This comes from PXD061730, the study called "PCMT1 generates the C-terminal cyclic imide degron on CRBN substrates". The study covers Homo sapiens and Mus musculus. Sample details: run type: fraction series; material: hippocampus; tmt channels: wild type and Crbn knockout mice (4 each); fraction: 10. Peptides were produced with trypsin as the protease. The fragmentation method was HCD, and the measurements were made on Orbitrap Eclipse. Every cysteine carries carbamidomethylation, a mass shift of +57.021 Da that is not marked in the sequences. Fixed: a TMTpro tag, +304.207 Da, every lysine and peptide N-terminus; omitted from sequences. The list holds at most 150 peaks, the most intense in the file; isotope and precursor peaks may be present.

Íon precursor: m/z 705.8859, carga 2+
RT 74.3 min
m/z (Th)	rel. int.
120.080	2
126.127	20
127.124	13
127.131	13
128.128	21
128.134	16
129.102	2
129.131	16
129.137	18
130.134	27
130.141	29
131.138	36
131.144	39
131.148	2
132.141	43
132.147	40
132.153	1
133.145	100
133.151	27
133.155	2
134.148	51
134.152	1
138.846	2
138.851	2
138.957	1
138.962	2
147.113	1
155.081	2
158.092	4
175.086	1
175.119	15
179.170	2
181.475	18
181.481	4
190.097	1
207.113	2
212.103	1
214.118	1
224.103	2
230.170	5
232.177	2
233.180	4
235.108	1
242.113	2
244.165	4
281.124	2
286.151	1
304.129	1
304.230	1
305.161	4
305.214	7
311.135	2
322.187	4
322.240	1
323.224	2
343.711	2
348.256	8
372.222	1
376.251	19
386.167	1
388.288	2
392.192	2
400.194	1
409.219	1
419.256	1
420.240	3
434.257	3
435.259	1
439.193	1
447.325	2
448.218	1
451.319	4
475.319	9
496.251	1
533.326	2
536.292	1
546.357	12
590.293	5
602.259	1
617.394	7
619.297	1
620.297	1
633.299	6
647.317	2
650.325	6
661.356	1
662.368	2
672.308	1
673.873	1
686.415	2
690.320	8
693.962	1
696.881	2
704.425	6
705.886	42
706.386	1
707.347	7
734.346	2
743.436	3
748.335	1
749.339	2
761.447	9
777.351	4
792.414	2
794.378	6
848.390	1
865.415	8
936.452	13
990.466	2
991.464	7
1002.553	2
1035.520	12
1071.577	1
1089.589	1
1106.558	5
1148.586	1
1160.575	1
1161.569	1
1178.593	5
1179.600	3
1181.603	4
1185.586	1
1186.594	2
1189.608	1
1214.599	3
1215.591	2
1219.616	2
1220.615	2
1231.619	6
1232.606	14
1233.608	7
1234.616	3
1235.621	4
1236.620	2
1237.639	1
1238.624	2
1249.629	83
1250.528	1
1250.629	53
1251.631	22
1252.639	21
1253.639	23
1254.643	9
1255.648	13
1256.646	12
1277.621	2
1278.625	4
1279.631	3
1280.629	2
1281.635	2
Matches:
  AVAASGPGSSFR [99%]
Modifications: only the fixed ones
Monoisotopic mass: 1409.7588 Da
Precursor mass error: -1.1 ppm
Intensity explained: 62%
Backbone bonds with an ion: 9 of 11
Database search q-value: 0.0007
Taxon: Mus musculus
Neutral mass: 1409.757 Da
Residues whose order the peaks leave open: S5-G6, P7-G8
Fragment matches: y1 (175.119), y2 (322.187), y3 (409.219), y4 (496.251), y6 (650.325), y8 (794.378), y9 (865.415), y10 (936.452), y11 (1035.520), b1 (376.251), b2 (475.319), b3 (546.357), b4 (617.394), b6 (761.447), b9 (1002.553), b10 (1089.589), y1-17 (158.092), y2-17 (305.161), y3-17 (392.192), y6-17 (633.299), y7-17 (690.320), y8-17 (777.351), y9-17 (848.390), b5-18 (686.415), b6-18 (743.436), b10-18 (1071.577), a1 (348.256), a2 (447.325), parent-18^2+ (696.881), parent^2+ (705.886), internal GPG (212.103), internal SGP-18 (224.103), internal SGP (242.113), immonium F (120.080), tag ion (305.214), tag reporter (126.127), tag reporter (127.124), tag reporter (127.131), tag reporter (128.128), tag reporter (128.134), tag reporter (129.131), tag reporter (129.137), tag reporter (130.134), tag reporter (130.141), tag reporter (131.138), tag reporter (131.144), tag reporter (131.148), tag reporter (132.141), tag reporter (132.147), tag reporter (132.153), tag reporter (133.145), tag reporter (133.151), tag reporter (133.155), tag reporter (134.148), tag reporter (134.152), parent^2+ isotope (706.386)